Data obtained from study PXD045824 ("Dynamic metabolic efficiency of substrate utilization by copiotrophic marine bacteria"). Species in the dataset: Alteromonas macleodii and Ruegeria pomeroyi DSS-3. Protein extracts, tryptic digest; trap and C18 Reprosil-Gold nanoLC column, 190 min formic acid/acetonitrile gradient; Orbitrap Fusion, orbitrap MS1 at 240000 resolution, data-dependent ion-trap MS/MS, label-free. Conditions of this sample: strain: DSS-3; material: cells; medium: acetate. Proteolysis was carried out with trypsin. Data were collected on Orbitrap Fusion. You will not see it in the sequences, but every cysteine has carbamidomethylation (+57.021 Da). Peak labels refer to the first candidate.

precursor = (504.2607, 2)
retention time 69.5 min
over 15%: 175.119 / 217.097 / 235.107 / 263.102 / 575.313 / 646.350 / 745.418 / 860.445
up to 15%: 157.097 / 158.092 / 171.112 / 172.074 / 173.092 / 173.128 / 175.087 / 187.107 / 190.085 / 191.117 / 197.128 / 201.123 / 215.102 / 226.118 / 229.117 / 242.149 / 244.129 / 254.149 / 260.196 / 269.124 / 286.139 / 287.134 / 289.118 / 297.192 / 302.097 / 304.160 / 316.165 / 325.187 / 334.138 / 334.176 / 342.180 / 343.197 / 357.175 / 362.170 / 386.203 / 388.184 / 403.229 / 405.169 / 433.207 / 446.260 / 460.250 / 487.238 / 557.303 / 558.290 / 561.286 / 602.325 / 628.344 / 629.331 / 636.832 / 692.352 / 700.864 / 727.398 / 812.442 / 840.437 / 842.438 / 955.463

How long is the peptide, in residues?
It has 9 residues.

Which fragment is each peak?
646.35 -> y6 | 263.10 -> b2 | 575.31 -> y5 | 745.42 -> y7 | 235.11 -> a2 | 860.45 -> y8 | 175.12 -> y1 | 362.17 -> b3 | 171.11 -> int(VA) | 287.13 -> y2-NH3 | 403.23 -> y3 | 244.13 -> y4-NH3^2+ | 187.11 -> int(DV-CO) | 286.14 -> int(DVA) | 215.10 -> int(DV) | 628.34 -> y6-H2O | 386.20 -> y3-NH3 | 557.30 -> y5-H2O | 304.16 -> y2 | 343.20 -> int(VAAT) | 201.12 -> int(TV) | 158.09 -> y1-NH3 | 558.29 -> y5-NH3 | 334.18 -> a3 | 173.13 -> int(TV-CO) | 229.12 -> int(VE) | 433.21 -> b4 | 242.15 -> int(VAA) | 842.44 -> y8-H2O | 357.18 -> int(DVAA) | 173.09 -> int(AT)

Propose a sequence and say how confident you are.
FDVAATVER, 0.99